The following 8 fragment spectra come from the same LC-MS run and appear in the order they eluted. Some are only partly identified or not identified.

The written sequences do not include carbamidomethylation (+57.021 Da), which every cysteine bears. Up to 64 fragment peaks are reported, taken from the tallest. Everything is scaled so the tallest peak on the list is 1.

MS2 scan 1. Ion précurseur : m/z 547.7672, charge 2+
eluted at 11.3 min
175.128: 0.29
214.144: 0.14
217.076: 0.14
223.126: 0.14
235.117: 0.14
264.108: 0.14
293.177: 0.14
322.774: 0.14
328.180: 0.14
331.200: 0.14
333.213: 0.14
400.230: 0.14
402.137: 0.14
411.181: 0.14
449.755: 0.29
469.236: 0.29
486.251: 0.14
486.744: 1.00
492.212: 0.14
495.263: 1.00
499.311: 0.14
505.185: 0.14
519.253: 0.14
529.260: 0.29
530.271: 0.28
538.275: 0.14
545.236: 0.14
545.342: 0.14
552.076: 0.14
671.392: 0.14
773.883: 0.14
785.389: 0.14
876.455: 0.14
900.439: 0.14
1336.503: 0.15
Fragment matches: no ion series assigned
Assignment: none found

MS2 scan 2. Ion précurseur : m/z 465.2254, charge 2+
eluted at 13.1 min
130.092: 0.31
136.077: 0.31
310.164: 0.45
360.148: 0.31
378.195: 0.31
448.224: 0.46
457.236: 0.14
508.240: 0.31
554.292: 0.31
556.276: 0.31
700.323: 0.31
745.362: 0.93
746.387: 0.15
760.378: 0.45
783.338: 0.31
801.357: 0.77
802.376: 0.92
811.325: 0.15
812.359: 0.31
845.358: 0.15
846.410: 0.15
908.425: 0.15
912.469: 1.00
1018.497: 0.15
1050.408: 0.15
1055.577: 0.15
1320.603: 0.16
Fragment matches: no ion series assigned
Assignment: none found

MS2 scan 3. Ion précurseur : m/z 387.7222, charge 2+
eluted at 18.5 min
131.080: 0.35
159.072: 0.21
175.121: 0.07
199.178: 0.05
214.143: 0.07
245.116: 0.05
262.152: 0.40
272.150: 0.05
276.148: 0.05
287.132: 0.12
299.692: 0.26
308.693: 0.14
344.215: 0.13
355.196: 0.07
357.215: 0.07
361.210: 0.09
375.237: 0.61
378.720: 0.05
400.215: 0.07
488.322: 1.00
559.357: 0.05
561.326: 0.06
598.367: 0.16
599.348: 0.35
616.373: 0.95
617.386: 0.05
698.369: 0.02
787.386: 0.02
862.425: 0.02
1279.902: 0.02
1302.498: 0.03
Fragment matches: 175.121 [y(1)] | 262.152 [y(2)] | 375.237 [y(3)] | 488.322 [y(4)] | 616.373 [y(5)] | 308.693 [y(5)++] | 344.215 [y(6)++] | 159.072 [b(2)] | 287.132 [b(3)] | 400.215 [b(4)] | 245.116 [y(2)-NH3] | 357.215 [y(3)-H2O] | 598.367 [y(5)-H2O] | 599.348 [y(5)-NH3] | 299.692 [y(5)-H2O++] | 131.080 [a(2)] | 378.720 [precursor-H2O++] | 617.386 [y(5) M+1]
Assignment: SAQLLSR (0.95)

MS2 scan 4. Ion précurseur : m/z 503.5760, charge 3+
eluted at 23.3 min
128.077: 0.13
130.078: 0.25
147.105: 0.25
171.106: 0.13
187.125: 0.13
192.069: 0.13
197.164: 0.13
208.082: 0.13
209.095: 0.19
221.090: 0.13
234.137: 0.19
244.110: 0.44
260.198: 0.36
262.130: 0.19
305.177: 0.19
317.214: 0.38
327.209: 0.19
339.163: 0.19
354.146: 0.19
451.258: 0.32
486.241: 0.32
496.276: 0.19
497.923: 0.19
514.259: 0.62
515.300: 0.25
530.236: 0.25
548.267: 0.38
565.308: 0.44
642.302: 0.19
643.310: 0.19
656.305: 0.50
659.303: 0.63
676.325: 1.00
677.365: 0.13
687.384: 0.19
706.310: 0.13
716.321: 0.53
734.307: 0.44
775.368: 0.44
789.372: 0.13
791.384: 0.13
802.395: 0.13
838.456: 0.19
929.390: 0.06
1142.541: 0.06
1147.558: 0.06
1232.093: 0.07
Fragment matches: 147.105 [y(1)] | 234.137 [y(2)] | 305.177 [y(3)] | 548.267 [y(5)] | 676.325 [y(6)] | 775.368 [y(7)] | 734.307 [b(7)] | 209.095 [y(4)-NH3++] | 530.236 [y(5)-H2O] | 659.303 [y(6)-NH3] | 642.302 [y(12)-NH3++] | 354.146 [b(3)-H2O] | 716.321 [b(7)-H2O] | 706.310 [a(7)]
Assignment: AHYGGFTVQNEASK (0.90)

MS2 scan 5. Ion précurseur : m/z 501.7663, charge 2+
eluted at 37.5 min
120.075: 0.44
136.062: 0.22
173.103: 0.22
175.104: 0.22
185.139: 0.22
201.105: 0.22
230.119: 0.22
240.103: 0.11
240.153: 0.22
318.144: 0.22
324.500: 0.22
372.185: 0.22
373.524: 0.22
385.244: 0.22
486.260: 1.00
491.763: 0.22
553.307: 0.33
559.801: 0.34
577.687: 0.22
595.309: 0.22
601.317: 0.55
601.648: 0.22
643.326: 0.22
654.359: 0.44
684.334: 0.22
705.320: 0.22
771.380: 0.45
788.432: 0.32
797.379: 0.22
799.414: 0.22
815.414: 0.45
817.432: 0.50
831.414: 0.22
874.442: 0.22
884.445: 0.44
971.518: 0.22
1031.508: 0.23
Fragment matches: no ion series assigned
Assignment: no peptide assigned

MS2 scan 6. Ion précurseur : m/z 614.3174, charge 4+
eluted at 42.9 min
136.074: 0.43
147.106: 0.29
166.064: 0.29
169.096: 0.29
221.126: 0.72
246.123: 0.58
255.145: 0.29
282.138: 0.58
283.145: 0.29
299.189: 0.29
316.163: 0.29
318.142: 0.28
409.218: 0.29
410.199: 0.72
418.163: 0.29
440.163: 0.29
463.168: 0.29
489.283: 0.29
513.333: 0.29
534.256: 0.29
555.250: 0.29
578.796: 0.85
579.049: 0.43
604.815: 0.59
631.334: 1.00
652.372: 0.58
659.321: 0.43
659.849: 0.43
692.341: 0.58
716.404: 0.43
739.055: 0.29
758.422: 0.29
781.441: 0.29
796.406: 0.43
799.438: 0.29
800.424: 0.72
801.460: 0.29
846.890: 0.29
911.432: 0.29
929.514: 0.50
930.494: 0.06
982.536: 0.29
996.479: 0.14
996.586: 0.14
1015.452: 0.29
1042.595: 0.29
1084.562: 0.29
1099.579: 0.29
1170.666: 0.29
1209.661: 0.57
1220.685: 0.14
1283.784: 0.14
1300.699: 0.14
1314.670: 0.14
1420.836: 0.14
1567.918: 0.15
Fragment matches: 534.256 [y(4)] | 631.334 [y(5)] | 316.163 [y(5)++] | 929.514 [y(8)] | 1042.595 [y(9)] | 1170.666 [y(10)] | 1283.784 [y(11)] | 1420.836 [y(12)] | 739.055 [y(20)+++] | 578.796 [y(21)++++] | 418.163 [y(3)-NH3] | 799.438 [y(7)-NH3] | 1099.579 [y(20)-NH3++] | 136.074 [immonium Y] | 579.049 [y(21)++++ M+1]
Assignment: AAPAAYDASDTHLQILGKPVMER (0.90)

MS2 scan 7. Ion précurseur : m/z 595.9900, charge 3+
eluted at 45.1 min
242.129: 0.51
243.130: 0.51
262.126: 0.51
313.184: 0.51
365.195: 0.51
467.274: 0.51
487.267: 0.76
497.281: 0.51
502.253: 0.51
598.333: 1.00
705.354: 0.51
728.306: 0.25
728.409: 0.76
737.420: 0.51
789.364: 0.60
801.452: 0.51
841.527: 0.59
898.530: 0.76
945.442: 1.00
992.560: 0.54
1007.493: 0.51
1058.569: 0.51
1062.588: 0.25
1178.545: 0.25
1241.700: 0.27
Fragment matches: 728.409 [y(7)] | 841.527 [y(8)] | 898.530 [y(9)] | 365.195 [b(3)] | 789.364 [b(6)] | 945.442 [b(8)] | 1058.569 [b(9)] | 598.333 [y(6)-NH3] | 1241.700 [y(12)-NH3]
Assignment: VHQYFNVGLIQPGSVK (0.90)

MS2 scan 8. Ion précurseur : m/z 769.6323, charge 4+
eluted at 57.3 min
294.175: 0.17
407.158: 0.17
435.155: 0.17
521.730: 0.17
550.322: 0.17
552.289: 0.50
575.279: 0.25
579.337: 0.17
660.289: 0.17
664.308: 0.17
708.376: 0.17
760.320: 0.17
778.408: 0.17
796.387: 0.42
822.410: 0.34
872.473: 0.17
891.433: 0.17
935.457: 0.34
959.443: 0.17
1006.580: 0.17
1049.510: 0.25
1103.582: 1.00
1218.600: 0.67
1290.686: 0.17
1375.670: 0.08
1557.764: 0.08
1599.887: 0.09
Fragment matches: 1049.510 [y(17)++] | 664.308 [b(5)]
Assignment: RYACLVTLHQVVNESTVCLM[Oxidation]SHERR picked at isotope +1 (0.30); another sequence or form (0.70)

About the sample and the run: The proteins had been digested by trypsin.